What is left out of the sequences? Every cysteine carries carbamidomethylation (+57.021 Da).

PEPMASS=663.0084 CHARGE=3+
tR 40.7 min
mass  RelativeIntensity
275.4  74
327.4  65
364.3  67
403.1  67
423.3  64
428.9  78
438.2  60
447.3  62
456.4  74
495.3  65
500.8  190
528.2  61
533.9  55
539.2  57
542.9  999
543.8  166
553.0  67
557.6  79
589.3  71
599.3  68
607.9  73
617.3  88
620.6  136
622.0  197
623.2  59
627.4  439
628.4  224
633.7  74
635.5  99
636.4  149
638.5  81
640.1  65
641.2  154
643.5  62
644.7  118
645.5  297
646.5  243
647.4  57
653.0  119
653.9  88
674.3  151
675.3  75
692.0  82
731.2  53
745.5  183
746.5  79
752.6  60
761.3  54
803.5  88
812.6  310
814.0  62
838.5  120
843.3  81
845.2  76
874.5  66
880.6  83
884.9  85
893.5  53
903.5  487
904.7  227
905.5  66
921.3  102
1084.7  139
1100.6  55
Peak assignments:
  542.9 y9++
  903.5 b8
  812.6 b14++
  622.0 b11++
  500.8 b9++
  745.5 y6
  641.2 y11++
  674.3 y5
  1084.7 y9
  921.3 b16++
  803.5 b14-H2O++
  557.6 b10++
  746.5 y6 M+1
  675.3 y5 M+1
  364.3 y3
  874.5 y7
  447.3 b4-H2O
  731.2 b13++
Candidates:
  DIVHELPVPLEAFYCGK (99%)
PTMs: only the fixed ones; Elemental formula: C92H139N21O26S; Error: +5.7 ppm; Explained intensity: 43%; Cleavages seen: 9 of 16; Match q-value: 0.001; Protein: Heat_shock_protein_DNAJ_-_putative (LINF_270032200, A0A6L0XT40); Location: 105-121; Measured neutral mass: 1986.003 Da

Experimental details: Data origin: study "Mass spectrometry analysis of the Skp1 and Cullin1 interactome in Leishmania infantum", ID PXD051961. The sample originates from Leishmania infantum. Conditions of this sample: material: promastigote cells; genotype: 3xmyc-mCherry::CUL1 tagged; treatment: anti-myc pull-down, bait CUL1; extract: anti-myc immunoprecipitate, on-bead tryptic digest. Digestion protease: trypsin. Fragmentation: CID; instrument: LTQ Orbitrap Velos. Fragment m/z values are accurate only to about 0.5.